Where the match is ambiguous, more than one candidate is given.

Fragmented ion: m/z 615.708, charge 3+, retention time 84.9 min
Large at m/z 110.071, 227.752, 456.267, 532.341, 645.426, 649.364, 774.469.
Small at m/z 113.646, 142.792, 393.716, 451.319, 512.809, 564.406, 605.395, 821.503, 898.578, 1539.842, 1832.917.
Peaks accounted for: 451.319 = y1 +K(tmtpro), 564.406 = y2 +L, 821.503 = y4 +EQ, 532.341 = b2 +(tmtpro)-NI, 645.426 = b3 +L, 774.469 = b4 +E, 456.267 = b5²⁺ +H, 512.809 = b6²⁺ +L, 110.071 = immonium H
Top hit: (tmtpro)-NILEHLEQLK(tmtpro)
Estimated confidence: 0.99
Other contenders: n/a
Molecular formula: C71[13C]14H143N17[15N]4O23 | Monoisotopic mass: 1844.1017 Da | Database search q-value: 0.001 | Organism: Homo sapiens | Neutral mass: 1844.102 Da

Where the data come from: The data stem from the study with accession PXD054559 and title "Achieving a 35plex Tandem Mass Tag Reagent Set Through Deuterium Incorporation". Organism of origin: Homo sapiens. The sample: material: cells. The proteins had been digested by trypsin. How were the ions fragmented? By HCD.